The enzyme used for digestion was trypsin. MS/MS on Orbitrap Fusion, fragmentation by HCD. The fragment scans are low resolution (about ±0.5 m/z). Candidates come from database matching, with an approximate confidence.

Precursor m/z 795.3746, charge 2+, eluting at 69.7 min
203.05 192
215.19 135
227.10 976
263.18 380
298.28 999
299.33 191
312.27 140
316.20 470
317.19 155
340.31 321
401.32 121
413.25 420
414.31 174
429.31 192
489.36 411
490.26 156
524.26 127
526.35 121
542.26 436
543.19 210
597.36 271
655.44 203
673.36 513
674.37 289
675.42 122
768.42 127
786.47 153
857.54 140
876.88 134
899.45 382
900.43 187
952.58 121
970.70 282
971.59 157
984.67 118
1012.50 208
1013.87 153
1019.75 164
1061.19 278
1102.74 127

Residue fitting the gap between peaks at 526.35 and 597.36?
The peaks are 71.01 apart, matching alanine (A) with residue mass 71.04.

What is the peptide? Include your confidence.
- TTILPAEDEMPEIM (99%)

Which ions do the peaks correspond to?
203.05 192 b2
215.19 135 ?
227.10 976 ?
263.18 380 y2
298.28 999 b3-18
299.33 191 ?
312.27 140 ?
316.20 470 b3
317.19 155 ?
340.31 321 ?
401.32 121 a4
413.25 420 ?
414.31 174 ?
429.31 192 b4
489.36 411 y4
490.26 156 y4 13C
524.26 127 ?
526.35 121 b5
542.26 436 ?
543.19 210 ?
597.36 271 b6
655.44 203 ?
673.36 513 ?
674.37 289 ?
675.42 122 ?
768.42 127 ?
786.47 153 precursor-18^2
857.54 140 ?
876.88 134 ?
899.45 382 ?
900.43 187 ?
952.58 121 b9-18
970.70 282 ?
971.59 157 ?
984.67 118 ?
1012.50 208 ?
1013.87 153 ?
1019.75 164 ?
1061.19 278 ?
1102.74 127 ?

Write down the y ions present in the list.
y2 and y4.